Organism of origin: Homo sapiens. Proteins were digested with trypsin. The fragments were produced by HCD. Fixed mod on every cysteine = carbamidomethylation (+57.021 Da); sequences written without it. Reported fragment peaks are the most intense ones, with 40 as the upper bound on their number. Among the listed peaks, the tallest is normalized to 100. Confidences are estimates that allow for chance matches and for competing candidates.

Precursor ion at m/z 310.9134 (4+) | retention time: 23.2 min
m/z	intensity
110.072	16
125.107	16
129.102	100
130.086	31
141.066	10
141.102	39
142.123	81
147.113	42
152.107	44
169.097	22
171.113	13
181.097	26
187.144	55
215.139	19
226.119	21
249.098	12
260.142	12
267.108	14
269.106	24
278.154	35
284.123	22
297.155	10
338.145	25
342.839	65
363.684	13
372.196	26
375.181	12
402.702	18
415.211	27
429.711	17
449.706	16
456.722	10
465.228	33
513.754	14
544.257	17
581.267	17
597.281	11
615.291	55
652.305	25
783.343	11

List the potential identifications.
1. LTPADKAEHMK (very strong)

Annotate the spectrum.
ion	m/z
Imm-H	110.072
y_1-H2O	129.102
y_1-NH3	130.086
int. PA-CO	141.102
y_1	147.113
int. PA	169.097
a_2	187.144
b_2	215.139
int. EH-H2O	249.098
y_2-H2O	260.142
int. EH	267.108
int. HM	269.106
y_2	278.154
int. PAD	284.123
int. AEH	338.145
y_9^3+	342.839
y_6-NH3^2+	363.684
y_6^2+	372.196
y_3	415.211
y_7^2+	429.711
y_8^2+	465.228
y_9^2+	513.754
y_4	544.257
y_5-H2O	597.281
y_5	615.291

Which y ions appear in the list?
y1, y2, y3, y4, y5, y6, y7, y8 and y9.

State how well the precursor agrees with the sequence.
The expected m/z is 310.9143, making the error -2.9 ppm.